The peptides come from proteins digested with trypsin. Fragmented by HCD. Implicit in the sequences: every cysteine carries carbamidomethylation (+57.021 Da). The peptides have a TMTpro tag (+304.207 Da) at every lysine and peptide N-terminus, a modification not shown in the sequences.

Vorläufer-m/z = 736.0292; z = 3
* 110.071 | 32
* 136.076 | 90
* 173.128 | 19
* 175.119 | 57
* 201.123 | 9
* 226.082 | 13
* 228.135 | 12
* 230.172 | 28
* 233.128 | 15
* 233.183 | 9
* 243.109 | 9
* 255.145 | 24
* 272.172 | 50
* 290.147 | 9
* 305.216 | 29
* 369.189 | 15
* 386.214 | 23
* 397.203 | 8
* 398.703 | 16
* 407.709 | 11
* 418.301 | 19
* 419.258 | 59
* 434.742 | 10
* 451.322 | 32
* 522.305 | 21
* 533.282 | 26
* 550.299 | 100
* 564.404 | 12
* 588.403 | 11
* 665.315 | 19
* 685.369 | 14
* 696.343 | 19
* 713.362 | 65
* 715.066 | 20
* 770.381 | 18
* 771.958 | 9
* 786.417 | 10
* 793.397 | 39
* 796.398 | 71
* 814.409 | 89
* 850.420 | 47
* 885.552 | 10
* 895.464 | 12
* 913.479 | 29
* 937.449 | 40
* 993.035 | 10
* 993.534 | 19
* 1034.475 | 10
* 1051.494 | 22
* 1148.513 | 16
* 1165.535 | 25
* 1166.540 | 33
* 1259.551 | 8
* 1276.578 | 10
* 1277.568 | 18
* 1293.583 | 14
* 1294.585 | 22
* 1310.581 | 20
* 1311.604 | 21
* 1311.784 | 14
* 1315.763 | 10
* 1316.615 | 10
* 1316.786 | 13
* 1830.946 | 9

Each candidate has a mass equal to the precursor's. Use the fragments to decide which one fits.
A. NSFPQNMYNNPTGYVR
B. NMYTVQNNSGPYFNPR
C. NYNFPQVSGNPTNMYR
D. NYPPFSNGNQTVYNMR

Final answer: B, NMYTVQNNSGPYFNPR. Count of matched b and y ions: 2 for A, 16 for B, 2 for C and 2 for D.

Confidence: confident, 99%
Explained peaks: 175.119 [y(1)]; 272.172 [y(2)]; 386.214 [y(3)]; 533.282 [y(4)]; 696.343 [y(5)]; 793.397 [y(6)]; 397.203 [y(6)++]; 850.420 [y(7)]; 937.449 [y(8)]; 1051.494 [y(9)]; 1165.535 [y(10)]; 419.258 [b(1)]; 550.299 [b(2)]; 713.362 [b(3)]; 814.409 [b(4)]; 913.479 [b(5)]; 255.145 [y(2)-NH3]; 369.189 [y(3)-NH3]; 1034.475 [y(9)-NH3]; 1148.513 [y(10)-NH3]; 1276.578 [y(11)-NH3]; 796.398 [b(4)-H2O]; 895.464 [b(5)-H2O]; 522.305 [a(2)]; 685.369 [a(3)]; 786.417 [a(4)]; 173.128 [internal-TV-CO]; 201.123 [internal-TV]; 228.135 [internal-VQ]; 243.109 [internal-QN]; 136.076 [imm(Y)]; 305.216 [intact tag]; 1166.540 [y(10) 13C]